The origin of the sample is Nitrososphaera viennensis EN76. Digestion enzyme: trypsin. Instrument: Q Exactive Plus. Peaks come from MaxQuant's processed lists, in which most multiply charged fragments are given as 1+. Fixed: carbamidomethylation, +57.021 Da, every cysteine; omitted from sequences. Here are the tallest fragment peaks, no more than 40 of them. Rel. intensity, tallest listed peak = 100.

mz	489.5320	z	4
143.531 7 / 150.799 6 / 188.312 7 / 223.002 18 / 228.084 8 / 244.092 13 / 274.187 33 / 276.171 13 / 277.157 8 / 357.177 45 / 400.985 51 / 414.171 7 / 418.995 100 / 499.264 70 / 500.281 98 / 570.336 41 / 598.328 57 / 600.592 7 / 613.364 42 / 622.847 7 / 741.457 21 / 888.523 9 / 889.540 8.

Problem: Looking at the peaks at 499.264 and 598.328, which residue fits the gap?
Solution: Delta = 99.064; match: valine (V) (residue mass 99.068).

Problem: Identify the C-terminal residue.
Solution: R, arginine.

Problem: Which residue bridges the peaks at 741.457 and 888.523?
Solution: Observed difference: 147.066. Matching residue: phenylalanine (F). Residue mass: 147.068.

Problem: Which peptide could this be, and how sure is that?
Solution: LRDNVLNELFKIPEVR 0.99

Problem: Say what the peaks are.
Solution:
* 274.187 = y2
* 500.281 = y4
* 613.364 = y5
* 741.457 = y6
* 888.523 = y7
* 622.847 = y10^2
* 499.264 = b4
* 598.328 = b5
* 570.336 = a5
* 244.092 = internal-NE
* 276.171 = internal-FK
* 357.177 = internal-LNE

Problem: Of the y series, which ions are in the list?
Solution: y2, y4, y5, y6, y7 and y10.

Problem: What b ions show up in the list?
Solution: b4 and b5.

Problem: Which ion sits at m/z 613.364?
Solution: At m/z 613.364 the ion is y5, which denotes the last 5 residues (IPEVR), charge 1+.